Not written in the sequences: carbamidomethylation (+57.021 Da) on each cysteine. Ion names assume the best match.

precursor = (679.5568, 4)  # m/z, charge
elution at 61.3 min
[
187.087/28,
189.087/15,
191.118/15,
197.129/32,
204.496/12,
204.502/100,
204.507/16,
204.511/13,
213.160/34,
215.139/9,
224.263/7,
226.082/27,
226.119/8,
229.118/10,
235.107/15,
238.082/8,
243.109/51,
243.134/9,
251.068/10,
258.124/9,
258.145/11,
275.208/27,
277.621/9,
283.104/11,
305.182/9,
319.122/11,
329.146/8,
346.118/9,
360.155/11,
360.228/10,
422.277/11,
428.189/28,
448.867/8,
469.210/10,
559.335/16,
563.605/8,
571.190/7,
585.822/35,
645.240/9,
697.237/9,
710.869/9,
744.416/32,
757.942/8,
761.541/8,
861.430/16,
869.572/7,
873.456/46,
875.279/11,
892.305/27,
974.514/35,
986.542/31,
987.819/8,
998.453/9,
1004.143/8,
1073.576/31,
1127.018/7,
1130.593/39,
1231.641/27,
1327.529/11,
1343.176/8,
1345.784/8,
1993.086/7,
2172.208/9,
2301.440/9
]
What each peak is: [(275.208, "y2"), (422.277, "y3"), (559.335, "y4"), (744.416, "y6"), (873.456, "y7"), (986.542, "y8"), (1073.576, "y9"), (1130.593, "y10"), (1231.641, "y11"), (243.109, "b2"), (428.189, "b4"), (645.240, "b6"), (892.305, "b8"), (226.082, "b2-17"), (283.104, "b3-17"), (571.190, "b5-17"), (875.279, "b8-17"), (258.145, "internal GSL"), (346.118, "internal GQC")]
Top hit: NQGQCGSCWAFSTTGSLEGQHFKK (0.99)
Modified residues: only the fixed ones
Chemical formula: C115H171N35O38S2
Error: +0.6 ppm
Explained intensity: 41%
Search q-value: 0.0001
Stretches of unproven order: N1-Q2, G3-Q4, C5-G6, S7-C8, W9-T13, G19-Q20

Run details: The peptides result from digestion with trypsin. MS/MS acquired on Q Exactive.